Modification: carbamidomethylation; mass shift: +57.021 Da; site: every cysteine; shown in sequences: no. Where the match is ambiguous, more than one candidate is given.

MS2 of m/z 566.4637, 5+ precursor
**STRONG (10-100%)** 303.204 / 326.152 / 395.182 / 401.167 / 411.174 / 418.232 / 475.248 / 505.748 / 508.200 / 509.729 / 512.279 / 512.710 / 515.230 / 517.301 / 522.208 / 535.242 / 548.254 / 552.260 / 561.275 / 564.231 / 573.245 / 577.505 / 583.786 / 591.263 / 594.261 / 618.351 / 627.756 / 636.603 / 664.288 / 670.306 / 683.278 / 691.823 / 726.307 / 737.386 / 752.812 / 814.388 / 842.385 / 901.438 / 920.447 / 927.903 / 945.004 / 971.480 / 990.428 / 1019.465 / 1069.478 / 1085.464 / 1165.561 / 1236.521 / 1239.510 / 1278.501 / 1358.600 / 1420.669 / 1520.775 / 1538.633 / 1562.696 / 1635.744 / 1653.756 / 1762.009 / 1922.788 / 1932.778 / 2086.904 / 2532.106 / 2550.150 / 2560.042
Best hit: LFQFHFHW[+31.9898]GSTNEHGSEHTVDGVK [unlikely, 35%]
Measured neutral mass: 2827.282 Da
Ions assigned: y3 at 303.204, y4 at 418.232, y10-18(2+) at 505.748, y5 at 517.301, y6 at 618.351, y18(3+) at 670.306, y7-18 at 737.386, y17-17(2+) at 927.903, y9 at 971.480, y19-18(2+) at 1069.478, y11 at 1165.561, b11 at 1420.669, y16-18 at 1635.744, y16 at 1653.756, y22-18 at 2550.150

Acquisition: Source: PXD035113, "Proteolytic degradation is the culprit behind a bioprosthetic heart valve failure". The material is from Homo sapiens. Peptides were generated by digestion with trypsin. The instrument in this experiment was maXis.